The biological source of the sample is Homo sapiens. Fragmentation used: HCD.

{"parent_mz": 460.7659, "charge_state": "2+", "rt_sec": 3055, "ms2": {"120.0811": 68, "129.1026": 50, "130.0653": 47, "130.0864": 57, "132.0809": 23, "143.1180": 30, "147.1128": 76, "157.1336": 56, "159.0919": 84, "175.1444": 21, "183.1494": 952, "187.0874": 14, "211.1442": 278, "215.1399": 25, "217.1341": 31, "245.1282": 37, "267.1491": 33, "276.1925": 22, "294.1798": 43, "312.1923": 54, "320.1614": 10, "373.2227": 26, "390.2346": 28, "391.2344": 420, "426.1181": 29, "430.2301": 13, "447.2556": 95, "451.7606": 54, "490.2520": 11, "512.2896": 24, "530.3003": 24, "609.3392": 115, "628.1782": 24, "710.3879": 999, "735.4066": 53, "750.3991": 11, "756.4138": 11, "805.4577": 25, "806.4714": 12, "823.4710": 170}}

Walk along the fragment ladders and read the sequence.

Taking the precursor at m/z 460.7659 with its charge of 2+, we get a neutral mass of 919.517 Da.

y series read C-terminus first; origin at water plus a proton (19.018):
y1 147.1128: +128.0950 = K
y2 294.1798: +147.0670 = F
y3 391.2344: +97.0546 = P
y5 609.3392: +218.1048 = a gap (could be A + F, in either order)
y6 710.3879: +101.0487 = T
y7 823.4710: +113.0831 = L/I
From the last y ion up to MH+: 97.05 = P

b series, reading in from the N-terminus, initial value a proton (1.007):
b2 211.1442: +210.1369 = a gap (could be L/I + P, in either order)
b3 312.1923: +101.0481 = T
b5 530.3003: +218.1080 = a gap (could be A + F, in either order)
Remaining mass between the last b ion and MH+ - H2O: 372.21 = an unresolved gap

Together the steps give PLT{218.1080}PFK, with each open stretch written as its mass. Any L could be I.

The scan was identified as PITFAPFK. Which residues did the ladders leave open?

218.1080: FA, 218.106 by calculation
Its calculated mass is 919.517 Da, and the precursor gives 919.517.

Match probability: 0.99
Ion assignments:
710.3879: y6
183.1494: a2
391.2344: y3
211.1442: b2
823.4710: y7
609.3392: y5
147.1128: y1
120.0811: F immonium
130.0864: y1-NH3
451.7606: precursor-H2O^2+
312.1923: b3
129.1026: y1-H2O
294.1798: y2
245.1282: PF internal
217.1341: PF-CO internal
373.2227: y3-H2O
805.4577: y7-H2O
215.1399: IT internal
530.3003: b5
512.2896: b5-H2O
756.4138: b7-H2O
320.1614: TFA internal